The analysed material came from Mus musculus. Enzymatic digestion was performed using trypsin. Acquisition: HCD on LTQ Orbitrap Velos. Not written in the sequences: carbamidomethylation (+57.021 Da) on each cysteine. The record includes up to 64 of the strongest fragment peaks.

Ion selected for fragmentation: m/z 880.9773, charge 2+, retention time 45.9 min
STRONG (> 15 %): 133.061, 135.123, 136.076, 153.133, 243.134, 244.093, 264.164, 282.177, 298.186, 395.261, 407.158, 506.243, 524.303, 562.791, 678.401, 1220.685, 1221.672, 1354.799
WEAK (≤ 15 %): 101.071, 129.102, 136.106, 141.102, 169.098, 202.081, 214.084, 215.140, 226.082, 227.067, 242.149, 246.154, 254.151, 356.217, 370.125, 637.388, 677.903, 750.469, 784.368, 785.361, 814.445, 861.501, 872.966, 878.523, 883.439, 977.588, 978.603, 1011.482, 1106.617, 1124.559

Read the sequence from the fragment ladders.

With a charge of 2+, the precursor at m/z 880.9773 amounts to 1759.940 Da as a neutral molecule.

y ions in order from the C-terminus, measured from water plus a proton (19.018):
y1 153.133: +134.115 = K(+6.02)
y2 282.177: +129.044 = E
y3 395.261: +113.084 = L/I
y4 524.303: +129.042 = E
y5 637.388: +113.085 = L/I
y6 750.469: +113.081 = L/I
y7 878.523: +128.054 = Q
y8 977.588: +99.065 = V
y10 1220.685: +243.097 = possibly D + Q, or E + N, or G + W (order not shown)
y11 1354.799: +134.114 = K(+6.02)
Last y ion to MH+: 406.15 = a gap (residues unknown)

b ions, from the N-terminus, starting at a proton (1.007):
b2 244.093: +243.086 = possibly D + Q, or E + N, or G + W (order not shown)
b3 407.158: +163.065 = Y
b? 784.368: +377.210 = a gap (residues unknown)
b? 883.439: +99.071 = V
b? 1011.482: +128.043 = Q
b? 1124.559: +113.077 = L/I

Combined: [243.086 Da]YK(+6)[243.097 Da]VQLLELEK(+6). These steps give only the mass of each gap. Any L could be I.

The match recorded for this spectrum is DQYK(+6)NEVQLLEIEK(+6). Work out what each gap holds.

DQ weighs 243.086, for the gap of 243.086.
NE weighs 243.086, for the gap of 243.097.
The whole peptide comes to 1759.939 Da, against 1759.940 measured.

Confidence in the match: 99%
Marked peaks:
101.07,Q immonium
135.12,y1-H2O
136.08,Y immonium
136.11,y1-NH3
153.13,y1
215.14,internal-LE-CO
226.08,b2-H2O
227.07,b2-NH3
242.15,internal-QL
243.13,internal-LE
244.09,b2
264.16,y2-H2O
282.18,y2
298.19,internal-YK(+6)
356.22,internal-LLE
395.26,y3
407.16,b3
506.24,b8++
524.30,y4
562.79,b9++
637.39,y5
677.90,y11++
750.47,y6
784.37,b6
814.45,y13-H2O++
861.50,y7-NH3
878.52,y7
883.44,b7
977.59,y8
1011.48,b8
1124.56,b9
1220.69,y10
1354.80,y11